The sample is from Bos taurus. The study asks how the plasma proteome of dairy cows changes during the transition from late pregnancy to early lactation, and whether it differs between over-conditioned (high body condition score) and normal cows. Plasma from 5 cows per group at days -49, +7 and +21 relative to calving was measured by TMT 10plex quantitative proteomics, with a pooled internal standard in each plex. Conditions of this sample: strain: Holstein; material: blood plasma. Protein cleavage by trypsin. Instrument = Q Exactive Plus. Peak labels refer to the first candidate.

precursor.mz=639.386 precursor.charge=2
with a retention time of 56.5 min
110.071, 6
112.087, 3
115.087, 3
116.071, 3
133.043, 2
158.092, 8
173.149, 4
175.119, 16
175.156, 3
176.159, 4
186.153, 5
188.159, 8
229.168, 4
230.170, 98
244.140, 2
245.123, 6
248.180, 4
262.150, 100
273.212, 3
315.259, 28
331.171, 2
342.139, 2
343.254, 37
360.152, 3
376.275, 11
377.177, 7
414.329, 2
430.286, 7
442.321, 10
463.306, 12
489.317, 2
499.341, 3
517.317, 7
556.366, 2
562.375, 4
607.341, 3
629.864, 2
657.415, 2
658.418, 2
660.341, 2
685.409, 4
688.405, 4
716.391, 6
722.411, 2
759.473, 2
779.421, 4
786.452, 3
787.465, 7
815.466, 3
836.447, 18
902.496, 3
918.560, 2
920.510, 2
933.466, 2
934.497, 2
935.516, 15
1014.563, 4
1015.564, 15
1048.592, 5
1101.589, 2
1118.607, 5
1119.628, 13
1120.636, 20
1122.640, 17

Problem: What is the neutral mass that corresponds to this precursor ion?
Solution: The calculation (m/z − 1.00728) × 2 returns 1276.757 Da.

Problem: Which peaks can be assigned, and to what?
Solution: [(230.17, "cleaved tag"), (343.25, "b1"), (315.26, "a1"), (836.45, "y6"), (935.52, "y7"), (463.31, "y2"), (376.28, "y1"), (442.32, "b2"), (787.47, "a6"), (716.39, "b5"), (688.41, "a5"), (779.42, "y5"), (562.38, "y3"), (902.50, "b7"), (815.47, "b6"), (499.34, "b3"), (414.33, "a2"), (133.04, "Imm-C(cam)"), (556.37, "b4"), (722.41, "y4")]

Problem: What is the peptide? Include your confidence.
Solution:
1) [+229.1629]-IVGGC[+57.0215]VSK[+229.1629]	high

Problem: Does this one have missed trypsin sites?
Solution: It has none.

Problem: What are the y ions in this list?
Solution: y1, y2, y3, y4, y5, y6 and y7.

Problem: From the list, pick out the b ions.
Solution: b1, b2, b3, b4, b5, b6 and b7.